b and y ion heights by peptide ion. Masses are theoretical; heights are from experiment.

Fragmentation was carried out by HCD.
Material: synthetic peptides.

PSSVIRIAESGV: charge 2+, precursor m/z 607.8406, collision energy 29
<peaks>
	731.405 100 y7+
	844.489 86 y8+
	371.193 57 b4+
	484.277 38 b5+
	1030.589 38 y10+
	185.092 31 b2+
	272.124 29 b3+
	1117.621 29 y11+
	943.557 17 y9+
</peaks>

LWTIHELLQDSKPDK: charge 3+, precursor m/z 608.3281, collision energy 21
<peaks>
	762.407 100 y13++
	300.171 27 b2+
	655.341 14 y11++
	855.446 14 y14++
	711.883 13 y12++
	689.346 8 y6+
	838.936 8 b14++
	147.113 5 y1+
	401.218 5 b3+
	817.405 5 y7+
	359.193 4 y3+
	567.819 4 b9++
	287.663 3 y5++
	503.790 3 b8++
	574.320 3 y5+
	1006.572 3 b8+
	409.206 2 y7++
	447.248 2 b7++
	465.748 2 y8++
	586.812 2 y10++
	732.896 2 b12++
	893.488 2 b7+
	522.290 1 y9++
	625.332 1 b10++
	651.361 1 b5+
	780.404 1 b6+
</peaks>

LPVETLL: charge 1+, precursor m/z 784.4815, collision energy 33
<peaks>
	540.303 100 b5+
	439.255 90 b4+
	211.144 74 b2+
	310.213 44 b3+
	653.387 42 b6+
	671.397 33 y6+
	245.186 15 y2+
	475.276 7 y4+
	346.234 3 y3+
</peaks>

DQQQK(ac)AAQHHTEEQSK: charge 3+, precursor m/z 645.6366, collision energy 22
<peaks>
	846.408 100 y14++
	718.350 48 y12++
	782.379 41 y13++
	633.297 36 y11++
	244.093 33 b2+
	597.779 18 y10++
	372.151 12 b3+
	670.315 7 b5+
	498.231 6 y8++
	894.898 5 b15++
</peaks>

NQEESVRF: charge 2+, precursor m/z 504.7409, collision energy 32
<peaks>
	766.373 100 y6+
	637.330 74 y5+
	508.288 46 y4+
	243.109 24 b2+
	322.187 23 y2+
	421.256 15 y3+
	166.086 10 y1+
	372.151 5 b3+
	894.432 3 y7+
	501.194 1 b4+
</peaks>

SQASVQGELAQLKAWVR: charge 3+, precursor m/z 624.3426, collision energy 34
<peaks>
	216.098 100 b2+
	635.867 35 y11++
	828.465 32 y15++
	971.578 32 y8+
	699.896 30 y12++
	287.135 27 b3+
	531.304 27 y4+
	659.399 26 y5+
	1270.727 26 y11+
	900.541 25 y7+
	792.946 23 y14++
	772.483 22 y6+
	1084.663 17 y9+
	749.430 15 y13++
	175.119 14 y1+
	460.267 13 y3+
	542.835 11 y9++
	486.293 8 y8++
	1398.785 7 y12+
	274.187 6 y2+
	374.167 5 b4+
	607.356 5 y10++
	1213.705 5 y10+
	450.774 2 y7++
	473.235 2 b5+
</peaks>

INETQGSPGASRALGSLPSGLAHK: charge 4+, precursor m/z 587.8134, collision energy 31
<peaks>
	709.399 100 y7+
	355.209 97 y3+
	809.955 76 y17++
	881.982 38 y19++
	612.346 30 y6+
	540.314 29 y11++
	228.134 27 b2+
	761.428 23 y16++
	284.172 14 y2+
	357.177 14 b3+
	525.314 14 y5+
	763.882 8 b16++
	853.471 8 y18++
	458.225 7 b4+
	946.011 6 y20++
	147.113 5 y1+
	643.305 5 b6+
	730.337 5 b7+
	411.745 4 y8++
	586.283 4 b5+
	996.535 4 y21++
	997.519 4 b21++
	697.399 3 y14++
	720.365 3 b15++
	966.537 3 y10+
	468.293 2 y4+
	631.010 2 y20+++
	635.313 2 b13++
	822.483 2 y8+
	691.855 1 b14++
</peaks>

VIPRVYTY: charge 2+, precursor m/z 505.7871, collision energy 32
<peaks>
	798.414 100 y6+
	182.081 13 y1+
	213.160 8 b2+
	283.129 4 y2+
	399.711 3 y6++
	701.362 3 y5+
	728.445 2 b6+
	829.493 2 b7+
</peaks>

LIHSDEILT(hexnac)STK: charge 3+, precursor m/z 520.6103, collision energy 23
<peaks>
	566.293 100 b5+
	364.234 34 b3+
	695.336 21 b6+
	808.420 21 b7+
	994.530 16 y7+
	639.320 15 y4+
	752.404 13 y5+
	227.175 9 b2+
	451.266 5 b4+
	921.504 5 b8+
	147.113 4 y1+
	335.193 3 y3+
</peaks>

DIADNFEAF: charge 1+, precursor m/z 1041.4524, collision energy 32
<peaks>
	229.118 100 b2+
	676.294 72 b6+
	300.155 56 b3+
	415.182 43 b4+
	529.225 30 b5+
	166.086 20 y1+
	237.123 13 y2+
	366.166 6 y3+
	805.336 6 b7+
	513.234 4 y4+
	742.304 3 y6+
	876.373 3 b8+
	627.277 2 y5+
	813.341 2 y7+
</peaks>